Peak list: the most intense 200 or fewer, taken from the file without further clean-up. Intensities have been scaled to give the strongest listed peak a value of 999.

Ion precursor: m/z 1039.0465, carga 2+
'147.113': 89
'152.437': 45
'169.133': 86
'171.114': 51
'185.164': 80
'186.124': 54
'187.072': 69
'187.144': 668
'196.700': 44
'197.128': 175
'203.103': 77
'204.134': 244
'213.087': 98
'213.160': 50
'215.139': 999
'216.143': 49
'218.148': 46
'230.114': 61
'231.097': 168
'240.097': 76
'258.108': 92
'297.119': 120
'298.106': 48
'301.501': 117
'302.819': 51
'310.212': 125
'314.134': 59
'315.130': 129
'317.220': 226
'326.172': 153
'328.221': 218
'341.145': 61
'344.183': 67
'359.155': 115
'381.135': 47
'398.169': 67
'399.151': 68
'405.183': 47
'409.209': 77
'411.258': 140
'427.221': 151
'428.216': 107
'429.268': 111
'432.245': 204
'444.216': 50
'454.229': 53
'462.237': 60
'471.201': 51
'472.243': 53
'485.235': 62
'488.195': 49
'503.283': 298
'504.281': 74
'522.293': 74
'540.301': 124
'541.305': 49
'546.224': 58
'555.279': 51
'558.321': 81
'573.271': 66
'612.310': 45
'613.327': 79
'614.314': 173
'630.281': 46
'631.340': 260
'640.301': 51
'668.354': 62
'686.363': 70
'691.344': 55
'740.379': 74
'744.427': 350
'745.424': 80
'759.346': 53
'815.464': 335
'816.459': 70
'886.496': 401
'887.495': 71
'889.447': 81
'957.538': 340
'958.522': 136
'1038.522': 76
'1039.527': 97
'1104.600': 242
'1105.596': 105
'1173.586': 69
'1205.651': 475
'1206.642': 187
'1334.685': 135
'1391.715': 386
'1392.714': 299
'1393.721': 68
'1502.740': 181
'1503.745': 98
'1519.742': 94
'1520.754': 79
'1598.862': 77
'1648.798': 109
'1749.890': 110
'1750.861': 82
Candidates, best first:
1. TLLTEQGETFAAALQADLGK (prob. 0.99)
Modifications: none
Monoisotopic mass: 2076.0739 Da
Cleavages seen: 18 of 19
Residues whose order the peaks leave open: T1-L2
Assigned peaks:
* 147.113 = y1
* 204.134 = y2
* 317.220 = y3
* 432.245 = y4
* 503.283 = y5
* 631.340 = y6
* 744.427 = y7
* 815.464 = y8
* 886.496 = y9
* 957.538 = y10
* 1104.600 = y11
* 1205.651 = y12
* 1334.685 = y13
* 1391.715 = y14
* 1648.798 = y16
* 1749.890 = y17
* 215.139 = b2
* 328.221 = b3
* 429.268 = b4
* 558.321 = b5
* 686.363 = b6
* 186.124 = y2-H2O
* 613.327 = y6-H2O
* 614.314 = y6-NH3
* 1502.740 = y15-NH3
* 197.128 = b2-H2O
* 310.212 = b3-H2O
* 411.258 = b4-H2O
* 540.301 = b5-H2O
* 668.354 = b6-H2O
* 1173.586 = b11-H2O
* 187.144 = a2
* 171.114 = internal LG
* 187.072 = internal GE
* 203.103 = internal TE-CO
* 213.087 = internal TE-H2O
* 230.114 = internal EQ-CO
* 231.097 = internal TE
* 240.097 = internal EQ-H2O
* 258.108 = internal EQ
* 297.119 = internal EQG-H2O
* 315.130 = internal EQG
* 326.172 = internal LTE-H2O
* 341.145 = internal TEQ-H2O
* 344.183 = internal LTE
* 359.155 = internal TEQ
* 428.216 = internal LQAD
* 472.243 = internal LTEQ
* 216.143 = b2 13C
* 504.281 = y5 13C
* 541.305 = b5-H2O 13C
* 887.495 = y9 13C
* 1105.596 = y11 13C
* 1392.714 = y14 13C
* 1393.721 = y14 13C2
* 1503.745 = y15-NH3 13C

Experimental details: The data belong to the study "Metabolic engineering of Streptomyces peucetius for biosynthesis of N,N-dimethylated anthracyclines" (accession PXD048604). Species: Streptomyces peucetius subsp. caesius. Enzyme used for proteolysis: trypsin. Acquisition details: instrument Q Exactive HF, fragmentation HCD.